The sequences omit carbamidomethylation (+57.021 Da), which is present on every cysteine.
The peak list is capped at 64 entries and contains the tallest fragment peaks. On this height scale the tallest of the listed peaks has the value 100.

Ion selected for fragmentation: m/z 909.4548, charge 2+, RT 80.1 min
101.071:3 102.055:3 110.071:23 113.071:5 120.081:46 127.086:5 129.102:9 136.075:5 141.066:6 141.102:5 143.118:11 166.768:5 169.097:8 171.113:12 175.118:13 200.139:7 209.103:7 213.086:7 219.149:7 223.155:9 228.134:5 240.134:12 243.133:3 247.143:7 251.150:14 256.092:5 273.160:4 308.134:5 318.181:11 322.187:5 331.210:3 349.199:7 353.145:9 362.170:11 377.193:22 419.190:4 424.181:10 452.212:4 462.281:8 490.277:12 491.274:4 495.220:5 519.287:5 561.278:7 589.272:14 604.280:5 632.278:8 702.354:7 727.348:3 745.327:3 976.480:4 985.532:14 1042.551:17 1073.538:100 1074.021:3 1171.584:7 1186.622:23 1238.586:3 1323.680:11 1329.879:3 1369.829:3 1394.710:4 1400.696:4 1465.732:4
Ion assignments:
m/z 175.118: y1
m/z 519.287: y5
m/z 976.480: y8
m/z 1073.538: y9
m/z 1186.622: y10
m/z 1323.680: y11
m/z 1394.710: y12
m/z 141.066: b1
m/z 256.092: b2
m/z 353.145: b3
m/z 424.181: b4
m/z 495.220: b5
m/z 632.278: b6
m/z 727.348: b7-18
m/z 113.071: a1
m/z 604.280: a6
m/z 141.102: int(PA-28)
m/z 169.097: int(PA)
m/z 209.103: int(AH)
m/z 213.086: int(DP)
m/z 223.155: int(HL-28)
m/z 240.134: int(PAA)
m/z 251.150: int(HL)
m/z 322.187: int(AHL)
m/z 377.193: int(PAAH)
m/z 490.277: int(PAAHL)
m/z 110.071: imm. H
m/z 120.081: imm. F
m/z 136.075: imm. Y
Best candidate: (carb)-PDPAAHLPFFYGSISR (near certain, 99%)
Elemental formula: C85H120N22O23 | Calculated mass: 1816.8897 Da | Precursor error: +3.0 ppm | Share of listed intensity explained: 63% | Source protein: Tyrosine-protein kinase ZAP-70 (ZAP70, P43403) | Protein positions: 2-17 | Protein's organism: Homo sapiens | Observed mass: 1816.895 Da | Residues the ladder does not order: F9-Y11, G12-S15

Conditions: The material is from Homo sapiens. Sample details: clinical group: histologically normal; time: adult; material: CD8+ T cells; extract: SDS-PAGE gel protein fractionation; method: gel fractionation, LTQ Orbitrap Velos; fraction: 21. The protein sample was treated with trypsin for digestion. MS2 fragmentation method: HCD.